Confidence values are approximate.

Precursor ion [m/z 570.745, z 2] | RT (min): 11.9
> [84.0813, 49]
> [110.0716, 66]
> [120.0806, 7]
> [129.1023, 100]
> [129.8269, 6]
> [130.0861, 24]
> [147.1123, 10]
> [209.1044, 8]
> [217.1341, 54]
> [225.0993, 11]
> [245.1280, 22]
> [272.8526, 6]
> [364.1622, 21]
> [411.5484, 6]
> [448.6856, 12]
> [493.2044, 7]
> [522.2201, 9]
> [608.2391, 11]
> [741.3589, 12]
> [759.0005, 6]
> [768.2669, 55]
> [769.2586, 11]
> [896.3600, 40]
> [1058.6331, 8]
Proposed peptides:
1. PFKC(cam)DEC(cam)GK (0.95)
Mods: carbamidomethylation on C4 and carbamidomethylation on C7 | Formula: C47H73N13O16S2 | Bond coverage: 7 of 8 | Neutral mass: 1139.475 Da
Fragment assignments:
129.1023,y1-H2O
768.2669,y6
217.1341,a2
84.0813,imm(K-NH3)
896.3600,y7
130.0861,y1-NH3
245.1280,b2
364.1622,y3
448.6856,y7^2+
608.2391,y5
147.1123,y1
522.2201,y8^2+
493.2044,y4
120.0806,imm(F)

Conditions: Organism: Homo sapiens. Proteolysis was carried out with trypsin. The peptide ions were fragmented by HCD.